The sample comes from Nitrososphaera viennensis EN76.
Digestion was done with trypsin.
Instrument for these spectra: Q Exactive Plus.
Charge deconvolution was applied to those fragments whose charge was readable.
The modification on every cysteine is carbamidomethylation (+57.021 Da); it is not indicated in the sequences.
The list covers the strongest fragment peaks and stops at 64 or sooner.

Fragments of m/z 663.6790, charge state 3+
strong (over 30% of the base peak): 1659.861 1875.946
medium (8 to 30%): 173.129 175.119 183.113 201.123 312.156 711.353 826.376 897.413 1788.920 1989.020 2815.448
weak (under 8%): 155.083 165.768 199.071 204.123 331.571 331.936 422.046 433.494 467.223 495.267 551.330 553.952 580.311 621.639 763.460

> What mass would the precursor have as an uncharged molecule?
(m/z − 1.00728) × 3 = 1988.015 Da.

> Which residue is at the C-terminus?
R, that is, arginine.

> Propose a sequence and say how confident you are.
  ISEPGRKPNIADMLYER, very high, 99%

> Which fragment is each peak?
1659.861 (y14); 1875.946 (y16); 711.353 (y5); 183.113 (b2-H2O); 897.413 (y7); 201.123 (b2); 826.376 (y6); 1989.020 (prec); 173.129 (a2); 312.156 (b3-H2O); 175.119 (y1); 1788.920 (y15); 467.223 (y3); 580.311 (y4); 155.083 (internal PG)

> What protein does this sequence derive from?
Carbamoyl phosphate synthase arginine-specific large chain (carB, A0A060HEI9), residues 935 to 951.

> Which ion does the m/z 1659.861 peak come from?
m/z 1659.861 is due to y14, that is, the last 14 residues (PGRKPNIADMLYER), charge 1+.